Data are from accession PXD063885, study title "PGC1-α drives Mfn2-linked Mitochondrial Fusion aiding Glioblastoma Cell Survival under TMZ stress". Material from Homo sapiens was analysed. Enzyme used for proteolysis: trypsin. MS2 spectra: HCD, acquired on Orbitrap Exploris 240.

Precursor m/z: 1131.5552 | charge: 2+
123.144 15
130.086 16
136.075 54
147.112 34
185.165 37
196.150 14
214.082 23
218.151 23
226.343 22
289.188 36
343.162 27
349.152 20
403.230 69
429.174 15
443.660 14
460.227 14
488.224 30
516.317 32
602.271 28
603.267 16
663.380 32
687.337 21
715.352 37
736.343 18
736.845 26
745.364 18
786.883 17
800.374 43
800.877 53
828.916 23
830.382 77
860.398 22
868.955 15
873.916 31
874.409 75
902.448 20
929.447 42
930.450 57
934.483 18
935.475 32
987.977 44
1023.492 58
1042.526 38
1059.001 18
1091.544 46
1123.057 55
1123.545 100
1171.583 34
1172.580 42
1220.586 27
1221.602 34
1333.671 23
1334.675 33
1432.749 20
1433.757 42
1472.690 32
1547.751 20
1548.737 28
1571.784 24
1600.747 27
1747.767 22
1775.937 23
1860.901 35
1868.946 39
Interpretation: LGEHNIKVLEGNEQFINAAK plus a calcium ion in place of two protons (+37.947 Da), site not determined - 90%
Source protein: Trypsin-3 (PRSS3, P35030)
Species: Homo sapiens
Ions assigned: 830.382 is b7; 403.230 is y4; 930.450 is b16^2+; 1123.057 is p-NH3^2+; 800.877 is b14^2+ isotope; 1091.544 is y10; 800.374 is b14^2+; 929.447 is b8; 1172.580 is b10 isotope; 1042.526 is b9; 289.188 is y3; 147.112 is y1; 1171.583 is b10; 1334.675 is y12 isotope; 663.380 is y6; 516.317 is y5; 873.916 is b15^2+; 1220.586 is y11; 736.845 is b13^2+ isotope; 1333.671 is y12; 218.151 is y2; 1432.749 is y13; 736.343 is b13^2+; 130.086 is y1-NH3; 429.174 is int(GNEQ)